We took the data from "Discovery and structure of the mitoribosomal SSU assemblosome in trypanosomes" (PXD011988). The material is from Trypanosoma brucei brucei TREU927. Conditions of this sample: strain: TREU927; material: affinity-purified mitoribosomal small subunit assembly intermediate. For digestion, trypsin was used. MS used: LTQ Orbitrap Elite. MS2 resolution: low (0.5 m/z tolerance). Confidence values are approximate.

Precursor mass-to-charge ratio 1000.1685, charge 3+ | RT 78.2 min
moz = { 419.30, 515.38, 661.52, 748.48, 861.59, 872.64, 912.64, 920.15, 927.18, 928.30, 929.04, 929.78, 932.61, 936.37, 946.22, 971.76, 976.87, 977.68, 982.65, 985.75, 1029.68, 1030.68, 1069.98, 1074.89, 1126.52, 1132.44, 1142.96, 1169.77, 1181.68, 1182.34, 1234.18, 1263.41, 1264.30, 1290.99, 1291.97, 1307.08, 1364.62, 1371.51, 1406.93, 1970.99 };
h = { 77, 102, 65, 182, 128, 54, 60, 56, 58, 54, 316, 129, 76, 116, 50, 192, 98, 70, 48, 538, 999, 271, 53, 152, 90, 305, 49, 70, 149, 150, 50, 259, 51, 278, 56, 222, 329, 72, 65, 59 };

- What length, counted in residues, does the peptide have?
  It contains 26 residues.

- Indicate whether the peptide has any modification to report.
  None.

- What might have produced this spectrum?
  VSAESYVDYLQNSDRELPALSEIFPR - very high

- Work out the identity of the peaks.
  419.30: y3+, 661.52: y5+, 748.48: y6+, 861.59: y7+, 872.64: y15++, 920.15: b16-H2O++, 929.04: b16++, 932.61: y8+, 936.37: y16++, 976.87: b17-H2O++ or b17-NH3++, 985.75: b17++, 1029.68: y9+, 1030.68: y9+ 13C, 1074.89: y18++, 1126.52: b20++, 1132.44: y19++, 1169.77: b21++, 1181.68: y20++, 1234.18: b22++, 1263.41: y21++, 1290.99: b23++, 1307.08: y22++, 1364.62: b24++, 1371.51: y23++, 1406.93: y24++

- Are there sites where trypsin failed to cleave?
  1 left uncut: after R15.

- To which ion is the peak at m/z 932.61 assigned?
  m/z 932.61 represents y8+, namely the last 8 residues (ALSEIFPR), charge 1+.

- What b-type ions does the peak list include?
  b16, b17, b20, b21, b22, b23 and b24.